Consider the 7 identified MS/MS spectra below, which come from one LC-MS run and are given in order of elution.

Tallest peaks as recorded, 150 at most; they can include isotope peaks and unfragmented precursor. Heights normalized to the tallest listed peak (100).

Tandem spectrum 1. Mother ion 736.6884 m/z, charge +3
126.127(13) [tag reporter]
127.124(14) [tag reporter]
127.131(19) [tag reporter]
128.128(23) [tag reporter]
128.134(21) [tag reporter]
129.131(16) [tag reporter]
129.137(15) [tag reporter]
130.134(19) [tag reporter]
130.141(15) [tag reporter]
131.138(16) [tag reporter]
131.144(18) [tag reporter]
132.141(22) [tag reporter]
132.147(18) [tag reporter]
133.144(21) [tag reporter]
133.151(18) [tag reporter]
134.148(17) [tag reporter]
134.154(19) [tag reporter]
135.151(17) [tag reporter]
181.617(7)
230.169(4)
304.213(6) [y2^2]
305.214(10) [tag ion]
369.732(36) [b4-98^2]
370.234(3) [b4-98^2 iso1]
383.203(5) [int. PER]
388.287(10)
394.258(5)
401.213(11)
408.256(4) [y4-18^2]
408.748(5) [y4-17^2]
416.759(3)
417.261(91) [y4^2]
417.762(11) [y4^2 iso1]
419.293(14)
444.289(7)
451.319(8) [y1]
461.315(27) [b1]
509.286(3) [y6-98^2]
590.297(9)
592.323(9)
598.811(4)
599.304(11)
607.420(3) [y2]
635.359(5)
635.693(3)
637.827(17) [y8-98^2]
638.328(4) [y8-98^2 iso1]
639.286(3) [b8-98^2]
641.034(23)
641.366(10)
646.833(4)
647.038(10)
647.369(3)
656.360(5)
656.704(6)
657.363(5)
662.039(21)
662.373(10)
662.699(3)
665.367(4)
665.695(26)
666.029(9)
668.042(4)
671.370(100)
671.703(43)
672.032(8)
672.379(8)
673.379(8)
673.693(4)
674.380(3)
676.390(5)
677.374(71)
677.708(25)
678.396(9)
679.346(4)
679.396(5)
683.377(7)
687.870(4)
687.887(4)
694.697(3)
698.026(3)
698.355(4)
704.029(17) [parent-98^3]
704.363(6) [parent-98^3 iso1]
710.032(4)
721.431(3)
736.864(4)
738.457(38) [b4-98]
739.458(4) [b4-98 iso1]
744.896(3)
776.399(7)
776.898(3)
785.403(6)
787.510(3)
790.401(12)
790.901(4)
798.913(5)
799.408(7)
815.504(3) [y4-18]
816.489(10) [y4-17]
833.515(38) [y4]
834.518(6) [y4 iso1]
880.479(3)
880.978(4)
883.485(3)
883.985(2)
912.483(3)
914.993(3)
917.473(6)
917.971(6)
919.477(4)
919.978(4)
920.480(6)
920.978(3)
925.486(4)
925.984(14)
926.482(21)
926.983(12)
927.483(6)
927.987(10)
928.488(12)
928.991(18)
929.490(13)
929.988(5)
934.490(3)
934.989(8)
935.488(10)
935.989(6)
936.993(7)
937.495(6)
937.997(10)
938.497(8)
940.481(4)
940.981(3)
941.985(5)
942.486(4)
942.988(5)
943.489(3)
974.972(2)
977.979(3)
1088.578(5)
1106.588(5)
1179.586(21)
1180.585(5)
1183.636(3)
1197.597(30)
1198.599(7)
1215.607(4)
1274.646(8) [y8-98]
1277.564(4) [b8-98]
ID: (tmtpro)-RPPT(ph)PC(cam)S(ph)DPERK(tmtpro)
Estimated confidence: secure, 99%
Taxon: Homo sapiens; Order not shown by the fragments: P2-D8, P9-E10

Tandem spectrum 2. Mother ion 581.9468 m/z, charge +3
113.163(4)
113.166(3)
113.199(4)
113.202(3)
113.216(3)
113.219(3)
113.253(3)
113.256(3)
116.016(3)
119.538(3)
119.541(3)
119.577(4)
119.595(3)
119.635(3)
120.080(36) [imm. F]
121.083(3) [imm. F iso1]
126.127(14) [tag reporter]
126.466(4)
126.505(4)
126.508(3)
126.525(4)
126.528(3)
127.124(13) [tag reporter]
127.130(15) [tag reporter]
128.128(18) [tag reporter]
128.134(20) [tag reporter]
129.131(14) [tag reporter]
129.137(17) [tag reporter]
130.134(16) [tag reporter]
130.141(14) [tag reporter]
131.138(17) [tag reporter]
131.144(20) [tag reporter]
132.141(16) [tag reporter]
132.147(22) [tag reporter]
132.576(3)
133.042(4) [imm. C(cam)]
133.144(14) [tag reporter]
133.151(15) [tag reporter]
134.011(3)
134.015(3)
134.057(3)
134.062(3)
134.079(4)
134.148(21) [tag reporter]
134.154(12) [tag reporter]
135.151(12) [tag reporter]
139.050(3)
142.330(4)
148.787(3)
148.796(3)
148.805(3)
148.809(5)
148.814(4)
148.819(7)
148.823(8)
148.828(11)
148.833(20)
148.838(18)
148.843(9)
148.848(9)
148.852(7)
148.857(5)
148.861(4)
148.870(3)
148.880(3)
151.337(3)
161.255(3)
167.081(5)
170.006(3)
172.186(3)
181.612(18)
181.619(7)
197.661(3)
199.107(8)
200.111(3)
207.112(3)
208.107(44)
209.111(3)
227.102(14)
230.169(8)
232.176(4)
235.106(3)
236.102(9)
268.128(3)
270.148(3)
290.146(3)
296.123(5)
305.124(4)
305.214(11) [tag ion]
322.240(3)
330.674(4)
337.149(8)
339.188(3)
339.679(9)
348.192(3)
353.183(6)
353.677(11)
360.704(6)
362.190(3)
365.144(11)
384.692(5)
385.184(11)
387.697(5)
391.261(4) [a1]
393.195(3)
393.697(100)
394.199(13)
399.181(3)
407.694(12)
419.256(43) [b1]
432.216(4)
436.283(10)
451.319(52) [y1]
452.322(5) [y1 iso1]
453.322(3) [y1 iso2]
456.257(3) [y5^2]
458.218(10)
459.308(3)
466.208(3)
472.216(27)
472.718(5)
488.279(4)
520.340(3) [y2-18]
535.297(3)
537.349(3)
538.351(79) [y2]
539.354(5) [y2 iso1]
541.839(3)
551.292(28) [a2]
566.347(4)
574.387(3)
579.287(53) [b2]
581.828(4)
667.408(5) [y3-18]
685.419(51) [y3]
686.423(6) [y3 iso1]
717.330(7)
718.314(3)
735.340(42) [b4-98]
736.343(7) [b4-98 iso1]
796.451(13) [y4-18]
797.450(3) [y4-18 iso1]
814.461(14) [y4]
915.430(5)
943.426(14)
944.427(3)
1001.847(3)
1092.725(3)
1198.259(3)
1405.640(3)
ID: (tmtpro)-NC(cam)SS(ph)PEFSK(tmtpro)
Estimated confidence: probable, 85%
Alternative assignments: (tmtpro)-NC(cam)S(ph)SPEFSK(tmtpro) (outside chance, 15%)
The peaks do not settle the modification site.
Taxon: Homo sapiens; Order not shown by the fragments: S3-S4

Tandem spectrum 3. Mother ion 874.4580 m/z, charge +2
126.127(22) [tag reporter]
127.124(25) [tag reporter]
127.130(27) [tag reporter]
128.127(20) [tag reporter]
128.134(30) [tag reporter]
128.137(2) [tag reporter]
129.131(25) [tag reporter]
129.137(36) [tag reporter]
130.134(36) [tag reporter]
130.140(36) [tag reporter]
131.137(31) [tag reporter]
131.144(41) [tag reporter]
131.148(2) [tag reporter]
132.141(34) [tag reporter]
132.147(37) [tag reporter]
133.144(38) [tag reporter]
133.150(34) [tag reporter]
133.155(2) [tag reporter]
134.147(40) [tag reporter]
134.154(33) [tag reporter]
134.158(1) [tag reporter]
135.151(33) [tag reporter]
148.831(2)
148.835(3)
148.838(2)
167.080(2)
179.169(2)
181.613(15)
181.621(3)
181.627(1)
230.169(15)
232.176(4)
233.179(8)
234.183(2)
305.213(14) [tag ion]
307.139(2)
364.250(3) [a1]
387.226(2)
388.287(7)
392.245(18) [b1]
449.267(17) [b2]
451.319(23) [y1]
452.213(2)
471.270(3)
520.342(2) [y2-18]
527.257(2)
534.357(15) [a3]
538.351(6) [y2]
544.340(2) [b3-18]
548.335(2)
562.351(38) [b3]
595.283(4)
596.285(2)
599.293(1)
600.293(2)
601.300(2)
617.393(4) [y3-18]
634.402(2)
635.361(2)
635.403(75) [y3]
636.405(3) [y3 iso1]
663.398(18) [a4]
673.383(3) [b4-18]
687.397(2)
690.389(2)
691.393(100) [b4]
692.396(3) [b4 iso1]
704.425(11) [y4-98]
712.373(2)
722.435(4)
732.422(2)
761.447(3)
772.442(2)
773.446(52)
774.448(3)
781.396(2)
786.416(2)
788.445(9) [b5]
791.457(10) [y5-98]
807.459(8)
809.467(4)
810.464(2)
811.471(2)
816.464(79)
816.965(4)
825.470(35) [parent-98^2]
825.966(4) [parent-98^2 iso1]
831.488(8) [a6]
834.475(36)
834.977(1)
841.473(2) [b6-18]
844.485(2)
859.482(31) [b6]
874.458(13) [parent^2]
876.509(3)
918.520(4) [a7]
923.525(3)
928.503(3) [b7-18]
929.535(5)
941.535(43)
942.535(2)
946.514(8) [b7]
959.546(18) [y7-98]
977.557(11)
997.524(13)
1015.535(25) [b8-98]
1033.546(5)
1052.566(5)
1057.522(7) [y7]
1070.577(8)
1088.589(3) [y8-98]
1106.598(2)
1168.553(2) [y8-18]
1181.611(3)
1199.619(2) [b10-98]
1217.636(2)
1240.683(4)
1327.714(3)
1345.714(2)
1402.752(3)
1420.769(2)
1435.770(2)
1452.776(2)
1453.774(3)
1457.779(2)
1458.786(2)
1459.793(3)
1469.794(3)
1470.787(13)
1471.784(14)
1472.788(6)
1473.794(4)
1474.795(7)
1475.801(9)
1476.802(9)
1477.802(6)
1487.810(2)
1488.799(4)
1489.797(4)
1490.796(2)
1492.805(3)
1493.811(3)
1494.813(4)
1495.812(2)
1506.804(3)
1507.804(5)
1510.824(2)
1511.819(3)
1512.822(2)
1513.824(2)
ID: (tmtpro)-SGLEPASS(ph)PSK(tmtpro)
Estimated confidence: probable, 95%
Alternative assignments: (tmtpro)-SGLEPAS(ph)SPSK(tmtpro) (outside chance, 5%)
The peaks do not settle the modification site.
Taxon: Homo sapiens; Order not shown by the fragments: none

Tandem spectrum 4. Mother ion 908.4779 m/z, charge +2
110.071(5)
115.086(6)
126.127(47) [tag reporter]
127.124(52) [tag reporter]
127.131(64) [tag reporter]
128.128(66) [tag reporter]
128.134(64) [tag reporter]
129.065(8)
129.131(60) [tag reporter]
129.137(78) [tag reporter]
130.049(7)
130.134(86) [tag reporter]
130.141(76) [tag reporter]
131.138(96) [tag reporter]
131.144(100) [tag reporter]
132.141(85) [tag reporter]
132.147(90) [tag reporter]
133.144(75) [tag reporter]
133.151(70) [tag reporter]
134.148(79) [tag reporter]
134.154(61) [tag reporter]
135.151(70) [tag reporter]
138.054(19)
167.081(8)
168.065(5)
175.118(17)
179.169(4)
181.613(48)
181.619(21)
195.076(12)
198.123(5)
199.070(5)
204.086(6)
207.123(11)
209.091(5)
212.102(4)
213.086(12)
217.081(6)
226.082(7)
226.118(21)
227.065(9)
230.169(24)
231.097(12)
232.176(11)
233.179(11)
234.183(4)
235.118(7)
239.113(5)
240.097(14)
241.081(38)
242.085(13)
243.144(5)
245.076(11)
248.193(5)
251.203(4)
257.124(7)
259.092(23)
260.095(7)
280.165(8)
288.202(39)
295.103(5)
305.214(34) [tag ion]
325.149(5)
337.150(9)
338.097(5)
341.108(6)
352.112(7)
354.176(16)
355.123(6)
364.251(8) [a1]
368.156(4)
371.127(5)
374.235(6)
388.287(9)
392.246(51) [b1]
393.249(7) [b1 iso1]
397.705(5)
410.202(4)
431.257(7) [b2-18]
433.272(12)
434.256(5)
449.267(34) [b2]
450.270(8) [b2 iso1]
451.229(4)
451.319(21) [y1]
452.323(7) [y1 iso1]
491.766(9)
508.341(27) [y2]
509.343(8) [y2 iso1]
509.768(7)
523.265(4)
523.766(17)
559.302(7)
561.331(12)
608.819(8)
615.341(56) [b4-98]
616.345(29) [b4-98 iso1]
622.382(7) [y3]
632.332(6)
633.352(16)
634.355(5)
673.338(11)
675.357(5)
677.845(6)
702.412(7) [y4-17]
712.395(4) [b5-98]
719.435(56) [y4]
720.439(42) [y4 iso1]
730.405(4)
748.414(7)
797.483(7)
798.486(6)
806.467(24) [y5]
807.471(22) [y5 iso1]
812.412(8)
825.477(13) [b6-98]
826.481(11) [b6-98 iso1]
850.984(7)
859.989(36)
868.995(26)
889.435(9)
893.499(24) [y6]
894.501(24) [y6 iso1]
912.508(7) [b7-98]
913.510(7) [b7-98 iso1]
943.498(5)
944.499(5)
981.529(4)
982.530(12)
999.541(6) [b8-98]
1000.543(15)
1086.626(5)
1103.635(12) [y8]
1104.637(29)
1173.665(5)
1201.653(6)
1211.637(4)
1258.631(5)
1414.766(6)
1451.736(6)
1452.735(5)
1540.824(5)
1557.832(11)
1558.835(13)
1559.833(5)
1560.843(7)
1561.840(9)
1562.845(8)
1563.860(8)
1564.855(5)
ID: (tmtpro)-SGPS(ph)PLSSPNGK(tmtpro)
Estimated confidence: secure, 99%
Taxon: Homo sapiens; Order not shown by the fragments: P3-S4, P5-L6

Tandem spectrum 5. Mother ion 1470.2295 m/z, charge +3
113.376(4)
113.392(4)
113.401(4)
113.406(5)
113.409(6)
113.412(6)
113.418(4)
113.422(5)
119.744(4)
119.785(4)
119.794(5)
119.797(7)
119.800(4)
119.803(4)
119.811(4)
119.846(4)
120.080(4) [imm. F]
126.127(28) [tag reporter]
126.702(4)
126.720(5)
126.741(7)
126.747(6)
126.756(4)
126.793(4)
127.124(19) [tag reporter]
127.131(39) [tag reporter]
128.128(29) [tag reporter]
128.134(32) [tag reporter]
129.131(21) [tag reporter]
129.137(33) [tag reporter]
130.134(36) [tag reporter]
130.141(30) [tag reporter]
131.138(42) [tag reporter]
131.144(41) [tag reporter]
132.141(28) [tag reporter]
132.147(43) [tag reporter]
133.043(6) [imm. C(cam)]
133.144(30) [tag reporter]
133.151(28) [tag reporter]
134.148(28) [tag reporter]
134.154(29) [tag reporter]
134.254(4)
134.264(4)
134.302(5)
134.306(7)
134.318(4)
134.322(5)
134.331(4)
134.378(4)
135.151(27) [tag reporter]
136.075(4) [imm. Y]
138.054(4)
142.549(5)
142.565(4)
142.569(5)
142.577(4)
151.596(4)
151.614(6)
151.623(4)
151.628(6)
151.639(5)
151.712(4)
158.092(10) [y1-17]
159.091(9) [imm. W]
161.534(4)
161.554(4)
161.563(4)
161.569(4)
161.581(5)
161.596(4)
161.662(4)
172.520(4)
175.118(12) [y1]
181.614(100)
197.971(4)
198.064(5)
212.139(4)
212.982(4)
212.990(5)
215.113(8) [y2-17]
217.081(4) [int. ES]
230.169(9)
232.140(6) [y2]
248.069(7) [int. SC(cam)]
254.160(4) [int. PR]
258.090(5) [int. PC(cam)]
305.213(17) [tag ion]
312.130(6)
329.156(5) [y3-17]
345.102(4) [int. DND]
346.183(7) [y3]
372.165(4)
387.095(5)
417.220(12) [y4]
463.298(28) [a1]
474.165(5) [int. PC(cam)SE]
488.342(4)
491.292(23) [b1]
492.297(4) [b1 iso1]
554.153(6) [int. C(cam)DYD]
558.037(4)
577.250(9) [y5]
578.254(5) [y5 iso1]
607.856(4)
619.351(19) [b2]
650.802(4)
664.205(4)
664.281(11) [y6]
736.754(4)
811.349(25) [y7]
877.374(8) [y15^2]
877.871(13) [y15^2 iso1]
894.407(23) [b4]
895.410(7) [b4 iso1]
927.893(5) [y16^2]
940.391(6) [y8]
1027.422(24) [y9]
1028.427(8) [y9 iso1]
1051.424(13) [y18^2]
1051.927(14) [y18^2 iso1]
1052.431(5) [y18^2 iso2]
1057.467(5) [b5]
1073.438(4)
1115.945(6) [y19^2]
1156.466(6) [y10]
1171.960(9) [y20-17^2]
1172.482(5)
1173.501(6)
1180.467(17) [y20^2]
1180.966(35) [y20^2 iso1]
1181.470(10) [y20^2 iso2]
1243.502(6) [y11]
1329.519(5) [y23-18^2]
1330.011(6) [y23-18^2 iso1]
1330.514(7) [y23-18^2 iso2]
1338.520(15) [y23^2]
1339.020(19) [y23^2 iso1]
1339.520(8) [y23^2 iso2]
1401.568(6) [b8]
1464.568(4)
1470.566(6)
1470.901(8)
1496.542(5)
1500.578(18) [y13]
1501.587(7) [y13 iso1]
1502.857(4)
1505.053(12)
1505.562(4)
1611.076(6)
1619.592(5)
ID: (tmtpro)-WQC(cam)DYDNDC(cam)GDNSDEESC(cam)TPRPC(cam)SESEFSC(cam)ANGR
Estimated confidence: secure, 99%
Taxon: Homo sapiens; Order not shown by the fragments: C3-D4, D6-D8, C9-D11, N12-D14, S17-C18, P20-R21, P22-C23

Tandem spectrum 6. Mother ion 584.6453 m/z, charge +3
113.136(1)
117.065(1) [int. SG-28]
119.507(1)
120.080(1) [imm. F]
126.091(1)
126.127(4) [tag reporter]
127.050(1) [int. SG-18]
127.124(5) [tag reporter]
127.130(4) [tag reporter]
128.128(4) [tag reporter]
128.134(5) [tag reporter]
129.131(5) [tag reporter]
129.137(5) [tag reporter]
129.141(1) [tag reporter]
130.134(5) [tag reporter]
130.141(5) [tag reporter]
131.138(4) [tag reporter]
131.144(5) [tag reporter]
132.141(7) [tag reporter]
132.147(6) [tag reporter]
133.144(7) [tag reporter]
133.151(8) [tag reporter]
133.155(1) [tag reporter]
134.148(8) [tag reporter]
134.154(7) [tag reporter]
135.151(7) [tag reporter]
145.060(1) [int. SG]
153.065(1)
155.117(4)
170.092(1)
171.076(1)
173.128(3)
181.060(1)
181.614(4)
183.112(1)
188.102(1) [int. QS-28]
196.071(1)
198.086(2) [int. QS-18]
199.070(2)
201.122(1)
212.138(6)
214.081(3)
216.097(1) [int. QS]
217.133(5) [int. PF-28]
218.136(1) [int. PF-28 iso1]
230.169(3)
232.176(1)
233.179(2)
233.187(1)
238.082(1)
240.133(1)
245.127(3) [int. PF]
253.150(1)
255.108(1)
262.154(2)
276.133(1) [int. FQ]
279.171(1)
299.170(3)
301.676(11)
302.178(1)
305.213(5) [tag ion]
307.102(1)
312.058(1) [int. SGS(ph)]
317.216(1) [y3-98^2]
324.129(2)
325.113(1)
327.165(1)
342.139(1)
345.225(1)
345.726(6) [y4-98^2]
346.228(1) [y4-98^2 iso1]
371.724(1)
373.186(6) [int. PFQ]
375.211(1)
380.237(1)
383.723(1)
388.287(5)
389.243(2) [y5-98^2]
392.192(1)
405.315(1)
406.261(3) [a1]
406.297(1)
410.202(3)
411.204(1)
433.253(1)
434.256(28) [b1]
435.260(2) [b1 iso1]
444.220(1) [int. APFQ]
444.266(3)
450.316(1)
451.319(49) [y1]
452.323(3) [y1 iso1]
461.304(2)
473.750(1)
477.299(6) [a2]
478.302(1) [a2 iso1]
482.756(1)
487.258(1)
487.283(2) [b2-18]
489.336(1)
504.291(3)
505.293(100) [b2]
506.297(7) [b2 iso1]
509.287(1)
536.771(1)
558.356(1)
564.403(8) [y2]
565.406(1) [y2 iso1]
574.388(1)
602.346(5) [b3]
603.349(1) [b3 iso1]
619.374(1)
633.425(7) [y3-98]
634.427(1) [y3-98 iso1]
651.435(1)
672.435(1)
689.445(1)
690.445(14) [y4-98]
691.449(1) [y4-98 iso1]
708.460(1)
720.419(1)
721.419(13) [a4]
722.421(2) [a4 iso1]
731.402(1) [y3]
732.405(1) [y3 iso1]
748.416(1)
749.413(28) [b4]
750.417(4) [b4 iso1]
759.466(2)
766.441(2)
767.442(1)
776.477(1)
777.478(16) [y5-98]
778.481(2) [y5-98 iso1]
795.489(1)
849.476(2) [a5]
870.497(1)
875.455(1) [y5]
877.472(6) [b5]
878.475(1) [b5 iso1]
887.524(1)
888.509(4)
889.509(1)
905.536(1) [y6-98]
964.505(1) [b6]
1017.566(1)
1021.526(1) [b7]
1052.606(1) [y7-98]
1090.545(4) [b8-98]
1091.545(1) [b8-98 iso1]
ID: (tmtpro)-EAPFQSGS(ph)LK(tmtpro)
Estimated confidence: secure, 99%
Taxon: Homo sapiens; Order not shown by the fragments: none

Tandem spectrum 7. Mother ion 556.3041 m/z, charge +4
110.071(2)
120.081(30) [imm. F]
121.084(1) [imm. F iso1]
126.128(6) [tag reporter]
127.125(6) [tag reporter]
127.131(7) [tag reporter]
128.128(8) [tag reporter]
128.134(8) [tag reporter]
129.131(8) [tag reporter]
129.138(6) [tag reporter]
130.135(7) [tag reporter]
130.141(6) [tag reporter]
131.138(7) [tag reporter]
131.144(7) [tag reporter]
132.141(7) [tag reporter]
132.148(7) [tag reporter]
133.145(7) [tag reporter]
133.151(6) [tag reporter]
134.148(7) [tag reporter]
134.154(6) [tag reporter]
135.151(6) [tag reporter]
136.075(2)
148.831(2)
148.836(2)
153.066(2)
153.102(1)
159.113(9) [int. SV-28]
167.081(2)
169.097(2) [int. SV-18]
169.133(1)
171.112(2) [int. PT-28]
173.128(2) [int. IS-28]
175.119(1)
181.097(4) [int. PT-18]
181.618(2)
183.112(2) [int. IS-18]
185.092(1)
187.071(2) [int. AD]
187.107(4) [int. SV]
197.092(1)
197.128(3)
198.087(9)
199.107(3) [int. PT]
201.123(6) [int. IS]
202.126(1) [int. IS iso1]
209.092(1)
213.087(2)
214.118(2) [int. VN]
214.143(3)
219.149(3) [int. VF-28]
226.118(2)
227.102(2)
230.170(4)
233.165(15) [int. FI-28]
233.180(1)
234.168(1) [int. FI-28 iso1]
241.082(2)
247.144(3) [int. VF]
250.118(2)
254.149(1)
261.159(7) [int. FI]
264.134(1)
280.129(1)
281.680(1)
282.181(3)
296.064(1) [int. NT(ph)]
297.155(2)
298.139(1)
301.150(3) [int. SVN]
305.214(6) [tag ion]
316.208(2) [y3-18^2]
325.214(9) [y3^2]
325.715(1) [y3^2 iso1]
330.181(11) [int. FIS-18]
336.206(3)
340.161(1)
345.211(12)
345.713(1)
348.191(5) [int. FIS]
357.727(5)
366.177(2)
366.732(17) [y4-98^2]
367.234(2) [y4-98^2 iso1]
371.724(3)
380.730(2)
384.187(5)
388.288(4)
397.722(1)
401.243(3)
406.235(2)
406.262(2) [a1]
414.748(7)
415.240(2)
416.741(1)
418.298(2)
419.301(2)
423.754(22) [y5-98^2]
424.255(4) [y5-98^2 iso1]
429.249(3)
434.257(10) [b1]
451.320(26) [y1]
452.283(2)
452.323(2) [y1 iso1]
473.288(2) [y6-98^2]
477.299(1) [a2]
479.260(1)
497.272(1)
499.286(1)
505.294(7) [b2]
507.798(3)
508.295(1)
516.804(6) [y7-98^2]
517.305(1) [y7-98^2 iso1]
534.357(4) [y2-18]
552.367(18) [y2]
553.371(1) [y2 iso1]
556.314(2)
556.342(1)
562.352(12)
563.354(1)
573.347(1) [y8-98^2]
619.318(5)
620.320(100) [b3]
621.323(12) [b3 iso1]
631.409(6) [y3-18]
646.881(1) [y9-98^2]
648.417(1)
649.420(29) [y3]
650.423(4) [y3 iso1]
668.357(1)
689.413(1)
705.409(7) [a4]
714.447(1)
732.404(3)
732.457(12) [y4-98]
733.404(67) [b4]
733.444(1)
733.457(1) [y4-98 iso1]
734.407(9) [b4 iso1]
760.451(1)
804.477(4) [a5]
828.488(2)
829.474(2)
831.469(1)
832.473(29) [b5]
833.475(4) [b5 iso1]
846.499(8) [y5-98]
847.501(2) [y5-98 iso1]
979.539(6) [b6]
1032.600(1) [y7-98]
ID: (tmtpro)-EADLVFISVNT(ph)PTK(tmtpro)
Estimated confidence: secure, 99%
Taxon: Homo sapiens; Order not shown by the fragments: I7-T11

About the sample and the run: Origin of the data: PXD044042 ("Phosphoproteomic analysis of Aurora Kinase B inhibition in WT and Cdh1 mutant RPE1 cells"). The sample comes from Homo sapiens. The protease here was trypsin. The instrument was Orbitrap Eclipse, and the fragmentation method was HCD.